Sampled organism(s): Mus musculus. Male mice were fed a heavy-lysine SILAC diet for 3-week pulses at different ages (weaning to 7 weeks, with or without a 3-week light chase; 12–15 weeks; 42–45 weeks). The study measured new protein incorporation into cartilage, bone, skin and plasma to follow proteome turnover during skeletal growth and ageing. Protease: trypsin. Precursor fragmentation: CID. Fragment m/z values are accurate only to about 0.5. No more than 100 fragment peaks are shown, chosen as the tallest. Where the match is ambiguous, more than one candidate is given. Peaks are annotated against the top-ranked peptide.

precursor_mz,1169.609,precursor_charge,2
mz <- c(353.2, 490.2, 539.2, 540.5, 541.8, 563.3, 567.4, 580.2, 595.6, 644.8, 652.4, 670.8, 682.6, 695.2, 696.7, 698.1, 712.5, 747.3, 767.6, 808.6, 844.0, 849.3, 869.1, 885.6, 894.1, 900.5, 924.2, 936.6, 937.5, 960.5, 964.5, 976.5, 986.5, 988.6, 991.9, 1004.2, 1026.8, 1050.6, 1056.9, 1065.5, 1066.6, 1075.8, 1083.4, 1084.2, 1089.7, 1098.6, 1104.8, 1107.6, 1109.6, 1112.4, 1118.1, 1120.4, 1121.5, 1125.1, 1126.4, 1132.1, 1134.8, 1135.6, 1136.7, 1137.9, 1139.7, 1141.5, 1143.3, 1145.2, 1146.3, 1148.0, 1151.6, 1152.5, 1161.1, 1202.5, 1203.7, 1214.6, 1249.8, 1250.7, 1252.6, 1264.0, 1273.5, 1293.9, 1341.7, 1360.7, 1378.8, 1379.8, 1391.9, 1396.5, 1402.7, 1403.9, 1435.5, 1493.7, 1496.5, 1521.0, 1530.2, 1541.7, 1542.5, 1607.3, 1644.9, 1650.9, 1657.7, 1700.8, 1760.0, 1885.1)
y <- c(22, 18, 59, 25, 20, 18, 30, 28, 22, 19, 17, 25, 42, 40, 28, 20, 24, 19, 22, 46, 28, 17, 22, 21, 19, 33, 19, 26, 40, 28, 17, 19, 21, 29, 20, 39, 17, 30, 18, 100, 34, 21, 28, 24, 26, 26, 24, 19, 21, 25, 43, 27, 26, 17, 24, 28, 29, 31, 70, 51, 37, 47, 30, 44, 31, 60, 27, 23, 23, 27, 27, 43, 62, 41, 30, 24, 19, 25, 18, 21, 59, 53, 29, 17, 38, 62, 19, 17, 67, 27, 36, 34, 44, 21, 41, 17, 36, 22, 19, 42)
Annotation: y3 = 353.2 | y5 = 580.2 | b6 = 682.6 | y6 = 695.2 | y7 = 808.6 | y15²⁺ = 885.6 | y8 = 936.6 | b8 = 960.5 | y9 = 1065.5 | y9 13C = 1066.6 | b9 = 1089.7 | y10 = 1136.7 | y11 = 1249.8 | y11 13C = 1250.7 | b11 = 1273.5 | y12-H2O = 1360.7 | y12 = 1378.8 | y12 13C = 1379.8 | b12 = 1402.7 | y13 = 1541.7 | y16 = 1885.1
First choice: LNLLDLDYELAEQLDNIAEK(+6.02)
ID confidence: 99%
From protein: Collagen alpha-3(VI) chain (Col6a3, E9PWQ3)
Location: 2005-2024
Organism: Mus musculus
Neutral mass: 2337.203 Da
Residues the ladder does not order: L1-L4, N16-I17, A18-K20